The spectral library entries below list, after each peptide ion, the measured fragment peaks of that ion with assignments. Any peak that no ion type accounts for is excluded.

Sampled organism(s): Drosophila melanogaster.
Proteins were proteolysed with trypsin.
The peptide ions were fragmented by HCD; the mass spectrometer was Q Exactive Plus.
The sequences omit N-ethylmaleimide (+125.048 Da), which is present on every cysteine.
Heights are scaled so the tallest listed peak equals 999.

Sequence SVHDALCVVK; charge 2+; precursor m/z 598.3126
  84.082 | 58 imm(K-17)
  86.098 | 140 imm(L/I)
  110.072 | 284 imm(H)
  129.103 | 167 y1-18
  130.087 | 94 y1-17
  147.113 | 229 y1
  159.113 | 232 a2
  185.128 | 26 int(AL)
  187.108 | 46 b2
  246.181 | 112 y2
  253.093 | 85 int(HD)
  306.156 | 92 b3-18
  324.167 | 121 b3
  345.250 | 22 y3
  439.193 | 48 b4
  496.256 | 24 y8-18^2
  505.261 | 999 y8^2
  510.232 | 32 b5
  554.794 | 30 y9^2
  573.306 | 35 y4
  623.316 | 41 b6
  686.391 | 28 y5
  757.429 | 88 y6
  851.371 | 66 b7
  872.455 | 247 y7
  950.439 | 86 b8
  1009.514 | 130 y8
Confidence in the match: very high

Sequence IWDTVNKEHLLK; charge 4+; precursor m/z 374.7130
  110.072 | 356 imm(H)
  129.103 | 694 y1-18
  130.087 | 382 y1-17
  147.113 | 661 y1
  159.092 | 999 imm(W)
  260.197 | 275 y2
  272.175 | 169 a2
  300.171 | 134 b2
  399.560 | 124 y10^3
  432.751 | 104 y7-17^2
  441.264 | 401 y7^2
  490.799 | 277 y8^2
  510.341 | 163 y4
  516.245 | 116 b4
  541.323 | 331 y9^2
  589.831 | 129 y10-18^2
  590.330 | 149 y10-18^2 iso1
  598.836 | 553 y10^2
  639.382 | 198 y5
  881.522 | 135 y7
Confidence in the match: very high